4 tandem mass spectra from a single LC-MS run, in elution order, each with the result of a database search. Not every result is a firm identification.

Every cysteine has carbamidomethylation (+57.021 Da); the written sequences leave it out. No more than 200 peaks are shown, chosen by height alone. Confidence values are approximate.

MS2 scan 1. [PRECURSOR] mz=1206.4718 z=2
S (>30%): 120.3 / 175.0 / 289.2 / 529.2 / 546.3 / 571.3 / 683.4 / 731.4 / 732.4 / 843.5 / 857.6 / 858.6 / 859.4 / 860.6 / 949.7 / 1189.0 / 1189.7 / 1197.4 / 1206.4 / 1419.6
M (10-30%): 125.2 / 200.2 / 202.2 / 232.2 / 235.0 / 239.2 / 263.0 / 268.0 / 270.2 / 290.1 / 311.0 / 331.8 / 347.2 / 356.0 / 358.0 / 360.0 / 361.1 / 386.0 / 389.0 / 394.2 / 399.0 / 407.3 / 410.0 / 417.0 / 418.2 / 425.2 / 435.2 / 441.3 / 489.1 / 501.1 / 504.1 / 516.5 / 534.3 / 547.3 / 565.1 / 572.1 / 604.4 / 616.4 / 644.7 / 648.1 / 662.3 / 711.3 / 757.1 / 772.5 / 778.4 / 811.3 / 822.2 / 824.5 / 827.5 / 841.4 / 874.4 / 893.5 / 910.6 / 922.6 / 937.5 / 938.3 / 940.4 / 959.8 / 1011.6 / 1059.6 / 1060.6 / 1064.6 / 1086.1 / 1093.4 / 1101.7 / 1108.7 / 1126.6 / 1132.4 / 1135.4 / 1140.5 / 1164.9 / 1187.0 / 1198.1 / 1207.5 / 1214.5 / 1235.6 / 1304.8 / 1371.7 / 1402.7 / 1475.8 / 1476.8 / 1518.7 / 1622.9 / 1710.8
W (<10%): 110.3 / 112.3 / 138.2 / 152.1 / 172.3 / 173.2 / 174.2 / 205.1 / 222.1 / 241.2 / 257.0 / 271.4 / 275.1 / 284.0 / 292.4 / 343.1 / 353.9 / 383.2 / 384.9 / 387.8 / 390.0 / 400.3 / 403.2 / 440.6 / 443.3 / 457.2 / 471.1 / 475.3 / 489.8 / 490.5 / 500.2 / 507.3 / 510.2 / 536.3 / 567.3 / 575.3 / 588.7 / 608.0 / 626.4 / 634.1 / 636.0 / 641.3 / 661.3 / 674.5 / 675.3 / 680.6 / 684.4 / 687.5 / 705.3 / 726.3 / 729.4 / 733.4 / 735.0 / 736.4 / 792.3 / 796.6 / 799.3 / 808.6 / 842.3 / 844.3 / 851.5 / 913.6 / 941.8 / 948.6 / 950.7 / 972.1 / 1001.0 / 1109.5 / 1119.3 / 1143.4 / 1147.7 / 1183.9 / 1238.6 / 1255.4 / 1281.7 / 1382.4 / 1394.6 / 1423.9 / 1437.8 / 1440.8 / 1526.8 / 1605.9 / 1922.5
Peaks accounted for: 175.0 y1 +R | 232.2 y2 +G | 289.2 y3 +G | 489.1 y5 +AE | 546.3 y6 +G | 674.5 y7 +Q | 731.4 y8 +G | 859.4 y9 +Q | 1059.6 y11 +TV | 173.2 b2 +N[Deamidated]G | 435.2 b4 +FD | 937.5 b8 | 400.3 y4-H2O | 661.3 b6-H2O | 662.3 b6-NH3 | 536.3 a5 | 418.2 y4 or b4-NH3 | 1197.4 parent-H2O²⁺ | 120.3 imm. F | 732.4 y8 13C | 938.3 b8 13C
Likeliest peptide: N[Deamidated]GFDEDEEGDDETVQGQGAEGGR - 0.55 or NGFDEDEEGDDETVQ[Deamidated]GQGAEGGR - 0.25 or NGFDEDEEGDDETVQGQ[Deamidated]GAEGGR - 0.15
Neutral mass: 2410.929 Da

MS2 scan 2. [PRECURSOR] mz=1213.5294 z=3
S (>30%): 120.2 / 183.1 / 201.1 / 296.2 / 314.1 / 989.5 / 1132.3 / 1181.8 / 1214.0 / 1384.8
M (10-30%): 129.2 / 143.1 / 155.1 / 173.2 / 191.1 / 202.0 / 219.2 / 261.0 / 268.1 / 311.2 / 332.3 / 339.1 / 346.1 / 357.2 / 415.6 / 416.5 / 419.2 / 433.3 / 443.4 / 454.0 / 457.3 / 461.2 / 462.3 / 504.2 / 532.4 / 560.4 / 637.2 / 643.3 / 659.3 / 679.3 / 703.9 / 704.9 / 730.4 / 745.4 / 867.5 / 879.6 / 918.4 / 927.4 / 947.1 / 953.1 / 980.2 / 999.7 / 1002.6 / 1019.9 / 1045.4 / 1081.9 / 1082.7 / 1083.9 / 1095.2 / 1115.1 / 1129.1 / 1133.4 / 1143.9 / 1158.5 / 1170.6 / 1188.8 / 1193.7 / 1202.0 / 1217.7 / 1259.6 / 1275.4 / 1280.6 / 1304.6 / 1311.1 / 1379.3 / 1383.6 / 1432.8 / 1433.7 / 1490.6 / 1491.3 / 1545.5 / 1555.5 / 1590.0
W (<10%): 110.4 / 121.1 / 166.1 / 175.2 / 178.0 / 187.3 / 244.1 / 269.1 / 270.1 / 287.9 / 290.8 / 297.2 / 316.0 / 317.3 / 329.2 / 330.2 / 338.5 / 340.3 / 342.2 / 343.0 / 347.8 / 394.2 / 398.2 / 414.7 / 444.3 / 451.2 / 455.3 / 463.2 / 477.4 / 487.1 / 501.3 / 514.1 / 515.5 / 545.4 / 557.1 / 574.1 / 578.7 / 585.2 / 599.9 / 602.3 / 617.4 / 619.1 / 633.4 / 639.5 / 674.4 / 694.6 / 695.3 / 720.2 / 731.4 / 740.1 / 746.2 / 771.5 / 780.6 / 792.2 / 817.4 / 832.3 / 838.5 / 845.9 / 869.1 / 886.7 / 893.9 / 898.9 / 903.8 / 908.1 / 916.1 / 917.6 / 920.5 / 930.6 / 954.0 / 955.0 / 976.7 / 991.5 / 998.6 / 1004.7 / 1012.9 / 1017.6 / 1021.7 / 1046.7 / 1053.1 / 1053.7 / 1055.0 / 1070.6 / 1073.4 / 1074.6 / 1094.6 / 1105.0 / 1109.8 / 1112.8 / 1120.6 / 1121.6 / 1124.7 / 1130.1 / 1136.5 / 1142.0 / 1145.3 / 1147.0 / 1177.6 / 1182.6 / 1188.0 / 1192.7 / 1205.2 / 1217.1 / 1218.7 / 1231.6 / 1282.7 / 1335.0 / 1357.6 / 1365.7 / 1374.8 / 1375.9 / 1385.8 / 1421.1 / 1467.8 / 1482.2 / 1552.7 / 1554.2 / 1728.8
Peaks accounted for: 346.1 y4 | 674.4 y8 | 918.4 y10 +N[Deamidated]E | 560.4 y12²⁺ +SN | 1432.8 y15 +PSE | 1053.1 y22²⁺ | 1081.9 y23²⁺ +G | 1132.3 y24²⁺ +T | 1181.8 y25²⁺ +V | 1217.1 y26²⁺ +A | 1374.8 y29²⁺ +EAD | 201.1 b2 +EA | 314.1 b3 +L | 867.5 b18²⁺ | 129.2 y2-H2O | 183.1 b2-H2O | 296.2 b3-H2O | 643.3 b6-H2O | 1095.2 b22-H2O²⁺ | 173.2 a2 | 461.2 y5 or b4 | 532.4 y6 or b5 | 1554.2 y32²⁺ or b31²⁺ | 1590.0 y33²⁺ or b32²⁺ | 120.2 imm. F | 1433.7 y15 13C
Likeliest peptide: EALFAEDDEADAVTGGAATDEKPSESNN[Deamidated]EAAADKAAG - 0.45 or EALFAEDDEADAVTGGAATDEKPSESN[Deamidated]NEAAADKAAG - 0.05
Neutral mass: 3637.566 Da

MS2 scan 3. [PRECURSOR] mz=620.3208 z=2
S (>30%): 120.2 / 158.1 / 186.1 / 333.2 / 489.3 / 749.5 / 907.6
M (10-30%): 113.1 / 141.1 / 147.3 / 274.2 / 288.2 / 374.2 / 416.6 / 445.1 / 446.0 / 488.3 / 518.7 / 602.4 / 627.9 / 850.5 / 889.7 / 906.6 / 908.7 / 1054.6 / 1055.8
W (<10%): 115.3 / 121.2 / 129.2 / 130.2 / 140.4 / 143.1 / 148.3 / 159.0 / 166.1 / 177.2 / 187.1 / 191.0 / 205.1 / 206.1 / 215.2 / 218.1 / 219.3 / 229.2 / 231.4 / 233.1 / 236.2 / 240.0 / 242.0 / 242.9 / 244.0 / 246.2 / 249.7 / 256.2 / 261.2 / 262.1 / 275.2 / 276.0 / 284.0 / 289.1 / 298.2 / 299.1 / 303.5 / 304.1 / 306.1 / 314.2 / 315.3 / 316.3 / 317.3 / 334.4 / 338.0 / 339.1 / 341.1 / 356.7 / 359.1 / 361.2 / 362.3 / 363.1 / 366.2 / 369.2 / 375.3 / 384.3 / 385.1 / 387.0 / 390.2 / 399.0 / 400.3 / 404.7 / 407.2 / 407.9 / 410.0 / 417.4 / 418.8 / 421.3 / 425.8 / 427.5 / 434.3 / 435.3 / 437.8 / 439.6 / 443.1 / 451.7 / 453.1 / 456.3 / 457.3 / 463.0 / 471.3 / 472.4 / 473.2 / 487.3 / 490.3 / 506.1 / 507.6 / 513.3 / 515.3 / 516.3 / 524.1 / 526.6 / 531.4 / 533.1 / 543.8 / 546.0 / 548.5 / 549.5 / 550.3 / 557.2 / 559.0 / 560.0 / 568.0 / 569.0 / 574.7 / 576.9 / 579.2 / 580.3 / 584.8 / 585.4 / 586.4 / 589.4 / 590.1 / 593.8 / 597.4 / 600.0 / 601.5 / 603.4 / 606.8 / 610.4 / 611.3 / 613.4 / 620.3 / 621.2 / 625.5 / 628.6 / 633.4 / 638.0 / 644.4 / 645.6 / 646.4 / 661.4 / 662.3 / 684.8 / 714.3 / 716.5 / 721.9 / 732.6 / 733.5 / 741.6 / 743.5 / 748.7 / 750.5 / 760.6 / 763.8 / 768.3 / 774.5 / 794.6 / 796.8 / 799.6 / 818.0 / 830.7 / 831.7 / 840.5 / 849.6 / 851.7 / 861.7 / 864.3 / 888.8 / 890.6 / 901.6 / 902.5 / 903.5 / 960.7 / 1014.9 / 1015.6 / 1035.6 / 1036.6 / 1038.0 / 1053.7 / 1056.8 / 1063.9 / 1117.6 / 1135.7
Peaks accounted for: 147.3 y1 +K | 246.2 y2 +V | 374.2 y4 +GA | 489.3 y5 +N[Deamidated] | 602.4 y6 +L | 749.5 y7 +F | 850.5 y8 +T | 907.6 y9 +G | 1054.6 y10 +F | 186.1 b2 +NA | 333.2 b3 +F | 390.2 b4 +G | 129.2 y1-H2O | 229.2 y2-NH3 | 585.4 y6-NH3 | 1036.6 y10-H2O | 315.3 b3-H2O | 473.2 b5-H2O | 158.1 a2 | 120.2 imm. F | 490.3 y5 13C | 603.4 y6 13C | 750.5 y7 13C | 851.7 y8 13C | 908.7 y9 13C | 1055.8 y10 13C
Likeliest peptide: NAFGTFLN[Deamidated]GAVK - 0.98
Calculated mass: 1238.6295 Da
Neutral mass: 1238.627 Da
Stretches of unproven order: N1-A2, G9-A10

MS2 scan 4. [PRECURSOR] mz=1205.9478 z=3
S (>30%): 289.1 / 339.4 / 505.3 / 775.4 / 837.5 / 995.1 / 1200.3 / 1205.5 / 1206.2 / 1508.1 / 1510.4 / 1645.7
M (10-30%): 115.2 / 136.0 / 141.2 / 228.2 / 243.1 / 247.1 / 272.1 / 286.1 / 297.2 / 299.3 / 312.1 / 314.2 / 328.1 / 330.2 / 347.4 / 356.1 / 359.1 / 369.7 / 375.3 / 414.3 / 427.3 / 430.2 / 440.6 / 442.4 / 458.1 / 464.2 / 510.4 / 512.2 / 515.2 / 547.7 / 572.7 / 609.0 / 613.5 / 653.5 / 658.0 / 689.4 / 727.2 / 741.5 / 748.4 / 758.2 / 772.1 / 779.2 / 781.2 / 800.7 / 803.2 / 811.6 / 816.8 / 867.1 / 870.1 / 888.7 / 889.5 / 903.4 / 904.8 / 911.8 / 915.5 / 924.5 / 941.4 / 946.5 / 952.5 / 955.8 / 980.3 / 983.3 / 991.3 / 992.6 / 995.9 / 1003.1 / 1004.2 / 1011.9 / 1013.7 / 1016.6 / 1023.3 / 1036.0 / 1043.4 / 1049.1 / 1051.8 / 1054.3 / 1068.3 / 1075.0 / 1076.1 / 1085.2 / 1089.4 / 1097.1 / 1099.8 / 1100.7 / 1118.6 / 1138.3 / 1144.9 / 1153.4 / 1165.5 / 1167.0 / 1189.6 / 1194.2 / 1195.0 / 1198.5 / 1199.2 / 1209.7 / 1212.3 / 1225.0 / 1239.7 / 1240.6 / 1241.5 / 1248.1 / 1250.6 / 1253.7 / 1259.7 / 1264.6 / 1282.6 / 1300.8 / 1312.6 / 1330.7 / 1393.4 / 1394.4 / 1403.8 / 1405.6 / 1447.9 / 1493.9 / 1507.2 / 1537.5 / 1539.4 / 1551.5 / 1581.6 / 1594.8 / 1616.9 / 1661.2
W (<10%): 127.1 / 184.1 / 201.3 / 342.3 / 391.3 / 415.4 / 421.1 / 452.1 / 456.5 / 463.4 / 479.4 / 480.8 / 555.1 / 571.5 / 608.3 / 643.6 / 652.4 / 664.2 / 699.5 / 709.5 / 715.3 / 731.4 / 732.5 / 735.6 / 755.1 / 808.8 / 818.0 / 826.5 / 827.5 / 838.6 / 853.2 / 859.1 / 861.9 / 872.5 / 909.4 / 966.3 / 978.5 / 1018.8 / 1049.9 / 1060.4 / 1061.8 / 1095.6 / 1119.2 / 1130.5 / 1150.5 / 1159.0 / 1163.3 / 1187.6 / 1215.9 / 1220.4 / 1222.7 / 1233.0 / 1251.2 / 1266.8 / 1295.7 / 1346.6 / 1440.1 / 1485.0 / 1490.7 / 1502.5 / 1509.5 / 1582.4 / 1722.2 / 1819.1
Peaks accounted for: 289.1 y2 +NR | 505.3 y4 +TD | 837.5 y7 +GFQ | 952.5 y8 +D | 1198.5 y10 +VF | 1312.6 y11 +N | 1189.6 y22²⁺ | 1509.5 y28²⁺ | 1581.6 y30²⁺ +SG | 1616.9 y31²⁺ +A | 1645.7 y32²⁺ +G | 228.2 b3 +IGG | 1209.7 b26²⁺ | 1222.7 b14-NH3 | 924.5 b11 or b21²⁺ | 1239.7 b14 or y23²⁺ | 1200.3 parent-H2O³⁺ | 838.6 y7 13C
Likeliest peptide: IGGVGASGPIN[Deamidated]LTTRPGGAGLTINQNVFDGFQTDNR - 0.50 or IGGVGASGPINLTTRPGGAGLTIN[Deamidated]QNVFDGFQTDNR - 0.10 or IGGVGASGPINLTTRPGGAGLTINQNVFDGFQTDNR via the M+1 peak - 0.05
Neutral mass: 3614.822 Da

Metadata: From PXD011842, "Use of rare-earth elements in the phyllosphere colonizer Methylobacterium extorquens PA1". Sample origin: Methylorubrum extorquens PA1. Cleaved with trypsin. MS/MS on Orbitrap Fusion, fragmentation by HCD. Expect fragment mass errors of up to 0.5 m/z.